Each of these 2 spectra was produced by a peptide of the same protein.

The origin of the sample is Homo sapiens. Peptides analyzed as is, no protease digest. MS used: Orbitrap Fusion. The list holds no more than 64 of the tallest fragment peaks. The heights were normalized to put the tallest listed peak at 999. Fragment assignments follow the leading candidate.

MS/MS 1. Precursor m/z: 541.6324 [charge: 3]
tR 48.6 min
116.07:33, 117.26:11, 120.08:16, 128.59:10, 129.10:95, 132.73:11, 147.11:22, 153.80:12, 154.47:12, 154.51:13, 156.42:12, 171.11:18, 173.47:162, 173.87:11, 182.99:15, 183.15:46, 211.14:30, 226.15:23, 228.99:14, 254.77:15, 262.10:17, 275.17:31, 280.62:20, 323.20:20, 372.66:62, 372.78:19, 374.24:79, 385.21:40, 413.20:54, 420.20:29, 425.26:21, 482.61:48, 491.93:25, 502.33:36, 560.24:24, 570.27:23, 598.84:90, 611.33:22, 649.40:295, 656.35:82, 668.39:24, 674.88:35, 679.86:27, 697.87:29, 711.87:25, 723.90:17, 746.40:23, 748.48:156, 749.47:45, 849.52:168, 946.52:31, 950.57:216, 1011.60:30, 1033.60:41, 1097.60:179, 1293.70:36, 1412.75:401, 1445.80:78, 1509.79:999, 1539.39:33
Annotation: y1+ +K = 147.11, y3+ +GA = 275.17, y4+ +V = 374.24, y5+ +K = 502.33, y6+ +F = 649.40, y7+ +V = 748.48, y8+ +T = 849.52, y8++ = 425.26, y9+ +T = 950.57, y10+ +M[Oxidation] = 1097.60, y11++ +V = 598.84, y12++ +D = 656.35, y13+ +T = 1412.75, y14+ +P = 1509.79, b2+ +LP = 211.14, y1-H2O+ = 129.10, y10-CH4SO+ = 1033.60, y13-H2O++ = 697.87, y14-CH4SO+ = 1445.80, y14-H2O++ = 746.40, a2+ = 183.15, internal-PTDV = 413.20, internal-PTDVM[Oxidation] = 560.24, immonium F = 120.08
ID: LPTDVM[Oxidation]TTVFKVGAK
Estimated probability: 99%

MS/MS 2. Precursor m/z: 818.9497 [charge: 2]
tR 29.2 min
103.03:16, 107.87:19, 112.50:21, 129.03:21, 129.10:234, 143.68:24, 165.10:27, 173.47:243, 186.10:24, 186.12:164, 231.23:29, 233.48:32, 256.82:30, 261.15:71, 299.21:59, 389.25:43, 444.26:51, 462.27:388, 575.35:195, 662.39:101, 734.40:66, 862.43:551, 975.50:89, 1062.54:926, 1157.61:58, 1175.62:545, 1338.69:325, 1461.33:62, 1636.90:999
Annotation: y2+ +NK = 261.15, y3+ +K = 389.25, y8+ = 862.43, y9+ +I = 975.50, y10+ +S = 1062.54, y11+ +I = 1175.62, y12+ +Y = 1338.69, b3+ +LGK = 299.21, b4+ +Y = 462.27, b5+ +I = 575.35, b6+ +S = 662.39, y1-H2O+ = 129.10, y11-H2O+ = 1157.61, b4-H2O+ = 444.26, parent+ = 1636.90, internal-GK = 186.12
ID: LGKYISIGSEAEKNK
Estimated probability: 99%

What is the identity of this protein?
Leucyl-cystinyl aminopeptidase (LNPEP, Q9UIQ6).

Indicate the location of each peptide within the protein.
LPTDVMTTVFKVGAK (855-869), LGKYISIGSEAEKNK (878-892).

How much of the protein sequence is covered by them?
Of 1025 residues, they cover 30 (3%).